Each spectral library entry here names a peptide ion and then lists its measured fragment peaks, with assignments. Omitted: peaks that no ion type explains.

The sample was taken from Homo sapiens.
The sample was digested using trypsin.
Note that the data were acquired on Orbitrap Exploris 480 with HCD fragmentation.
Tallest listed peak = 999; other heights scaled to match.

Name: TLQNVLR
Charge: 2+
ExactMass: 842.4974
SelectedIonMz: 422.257
[101.071, 151] <Q immonium>
[158.093, 13] <y1-17>
[175.119, 120] <y1>
[187.144, 999] <a2>
[214.119, 11] <internal NV>
[215.139, 92] <b2>
[242.150, 12] <internal LQ>
[243.110, 24] <internal QN>
[271.176, 25] <y2-17>
[288.203, 57] <y2>
[342.176, 32] <internal QNV>
[343.194, 10] <b3>
[371.732, 12] <y6^2>
[387.271, 40] <y3>
[484.291, 17] <y4-17>
[501.315, 214] <y4>
[612.349, 145] <y5-17>
[629.373, 922] <y5>
[742.458, 33] <y6>
P(correct): 99%

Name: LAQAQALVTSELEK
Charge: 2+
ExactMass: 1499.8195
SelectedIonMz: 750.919
[157.134, 236] <a2>
[185.130, 473] <b2>
[200.104, 427] <internal AQ>
[271.141, 239] <internal AQA>
[276.155, 199] <y2>
[313.188, 699] <b3>
[356.230, 102] <a4>
[384.226, 348] <b4>
[389.240, 202] <y3>
[495.258, 178] <b5-17>
[583.320, 221] <b6>
[605.314, 398] <y5>
[649.858, 320] <y12-18^2>
[650.345, 135] <y12-17^2>
[706.362, 761] <y6>
[805.435, 864] <y7>
[918.521, 656] <y8>
[989.551, 999] <y9>
[1099.589, 99] <y10-18>
[1100.591, 175] <y10-17>
[1117.595, 654] <y10>
[1188.657, 765] <y11>
P(correct): 99%

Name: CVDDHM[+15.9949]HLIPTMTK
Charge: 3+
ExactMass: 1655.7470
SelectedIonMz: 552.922
[175.090, 999] <a2>
[181.098, 63] <y3-18^2>
[199.108, 78] <internal PT>
[203.086, 185] <b2>
[230.150, 63] <y2-18>
[248.161, 284] <y2>
[312.138, 105] <internal PTM-18>
[330.147, 60] <internal PTM>
[368.120, 69] <internal DDH>
[379.201, 116] <y3>
[427.651, 75] <b7^2>
[480.249, 75] <y4>
[559.293, 79] <y5-18>
[577.301, 592] <y5>
[690.385, 120] <y6>
[854.287, 81] <b7>
P(correct): 98%